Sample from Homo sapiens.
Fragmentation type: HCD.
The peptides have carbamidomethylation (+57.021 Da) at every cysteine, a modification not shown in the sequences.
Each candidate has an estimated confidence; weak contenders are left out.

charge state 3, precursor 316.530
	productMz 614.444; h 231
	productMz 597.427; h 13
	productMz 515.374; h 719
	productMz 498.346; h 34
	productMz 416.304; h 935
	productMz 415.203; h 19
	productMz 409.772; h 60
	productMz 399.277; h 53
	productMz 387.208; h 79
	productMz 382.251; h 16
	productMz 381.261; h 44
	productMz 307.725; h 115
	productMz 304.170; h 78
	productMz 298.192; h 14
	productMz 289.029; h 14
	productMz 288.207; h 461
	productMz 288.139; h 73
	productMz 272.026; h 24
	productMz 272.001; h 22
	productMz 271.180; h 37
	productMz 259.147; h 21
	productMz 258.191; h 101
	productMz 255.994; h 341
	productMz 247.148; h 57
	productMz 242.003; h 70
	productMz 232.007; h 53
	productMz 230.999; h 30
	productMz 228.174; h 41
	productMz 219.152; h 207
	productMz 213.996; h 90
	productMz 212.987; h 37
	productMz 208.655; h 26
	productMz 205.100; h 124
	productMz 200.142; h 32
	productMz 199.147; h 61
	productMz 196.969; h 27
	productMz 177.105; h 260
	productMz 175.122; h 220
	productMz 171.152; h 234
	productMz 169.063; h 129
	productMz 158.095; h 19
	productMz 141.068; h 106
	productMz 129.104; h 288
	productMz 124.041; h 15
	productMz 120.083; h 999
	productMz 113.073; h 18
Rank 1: EGFVVKLR
Posterior probability: 99%
Not ruled out: n/a
Mods: none | Theoretical neutral mass: 946.5600 Da | Protein's organism: Homo sapiens | Observed mass: 946.568 Da | Residues the ladder does not order: none
Explained peaks:
	productMz 614.444; h 231; ion y5
	productMz 597.427; h 13; ion unassigned
	productMz 515.374; h 719; ion y4
	productMz 498.346; h 34; ion y4-NH3
	productMz 416.304; h 935; ion y3
	productMz 415.203; h 19; ion b4-H2O
	productMz 409.772; h 60; ion y7++
	productMz 399.277; h 53; ion y3-NH3
	productMz 387.208; h 79; ion unassigned
	productMz 382.251; h 16; ion unassigned
	productMz 381.261; h 44; ion y6++
	productMz 307.725; h 115; ion y5++
	productMz 304.170; h 78; ion internal GFV
	productMz 298.192; h 14; ion unassigned
	productMz 289.029; h 14; ion unassigned
	productMz 288.207; h 461; ion y2
	productMz 288.139; h 73; ion unassigned
	productMz 272.026; h 24; ion unassigned
	productMz 272.001; h 22; ion unassigned
	productMz 271.180; h 37; ion y2-NH3
	productMz 259.147; h 21; ion unassigned
	productMz 258.191; h 101; ion y4++
	productMz 255.994; h 341; ion unassigned
	productMz 247.148; h 57; ion internal FV
	productMz 242.003; h 70; ion unassigned
	productMz 232.007; h 53; ion unassigned
	productMz 230.999; h 30; ion unassigned
	productMz 228.174; h 41; ion internal VK
	productMz 219.152; h 207; ion internal FV-CO
	productMz 213.996; h 90; ion unassigned
	productMz 212.987; h 37; ion unassigned
	productMz 208.655; h 26; ion y3++
	productMz 205.100; h 124; ion internal GF
	productMz 200.142; h 32; ion y3-NH3++
	productMz 199.147; h 61; ion internal VV
	productMz 196.969; h 27; ion unassigned
	productMz 177.105; h 260; ion internal GF-CO
	productMz 175.122; h 220; ion y1
	productMz 171.152; h 234; ion internal VV-CO
	productMz 169.063; h 129; ion b2-H2O
	productMz 158.095; h 19; ion y1-NH3
	productMz 141.068; h 106; ion unassigned
	productMz 129.104; h 288; ion unassigned
	productMz 124.041; h 15; ion unassigned
	productMz 120.083; h 999; ion immonium F
	productMz 113.073; h 18; ion unassigned